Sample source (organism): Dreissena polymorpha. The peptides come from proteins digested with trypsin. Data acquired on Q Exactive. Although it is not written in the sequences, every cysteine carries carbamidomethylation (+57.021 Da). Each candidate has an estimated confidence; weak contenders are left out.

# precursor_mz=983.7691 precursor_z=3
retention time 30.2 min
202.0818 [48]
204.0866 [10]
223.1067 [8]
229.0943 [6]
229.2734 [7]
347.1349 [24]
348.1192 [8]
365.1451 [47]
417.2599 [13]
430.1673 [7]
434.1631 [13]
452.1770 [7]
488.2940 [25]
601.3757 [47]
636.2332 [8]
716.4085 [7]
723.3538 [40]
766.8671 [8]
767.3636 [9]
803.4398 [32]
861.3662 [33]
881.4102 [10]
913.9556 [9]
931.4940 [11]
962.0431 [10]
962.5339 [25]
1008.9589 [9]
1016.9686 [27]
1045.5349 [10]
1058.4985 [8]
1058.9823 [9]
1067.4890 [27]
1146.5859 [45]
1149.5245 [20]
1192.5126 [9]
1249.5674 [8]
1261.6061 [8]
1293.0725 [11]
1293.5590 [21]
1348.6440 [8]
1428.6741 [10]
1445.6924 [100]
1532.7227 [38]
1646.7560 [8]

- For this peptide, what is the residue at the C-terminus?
  Arginine, symbol R.

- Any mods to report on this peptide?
  The answer is no.

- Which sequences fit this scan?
  NSYSNSYTGTNNNSPSDTNQSDLANKR - 99%

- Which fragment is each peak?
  [(1445.6924, "y13"), (202.0818, "b2"), (365.1451, "b3"), (601.3757, "y5"), (1146.5859, "y10"), (723.3538, "y13(2+)"), (1532.7227, "y14"), (803.4398, "y7"), (1067.4890, "y20(2+)"), (1016.9686, "y19(2+)"), (488.2940, "y4"), (347.1349, "b3-H2O"), (434.1631, "b4-H2O"), (417.2599, "y3"), (1293.0725, "y24(2+)"), (931.4940, "y8"), (1428.6741, "y13-NH3"), (1045.5349, "y9"), (767.3636, "y14(2+)+i"), (1058.9823, "y20-NH3(2+)"), (1348.6440, "y12"), (1249.5674, "y23(2+)"), (1058.4985, "y20-H2O(2+)"), (766.8671, "y14(2+)"), (636.2332, "b6-NH3"), (1261.6061, "y11"), (348.1192, "b3-NH3"), (1646.7560, "y15"), (716.4085, "y6"), (430.1673, "NNNS internal"), (452.1770, "b4"), (229.0943, "NN internal")]

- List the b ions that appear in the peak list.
  b2, b3 and b4.

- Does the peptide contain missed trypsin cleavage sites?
  1, located after K26.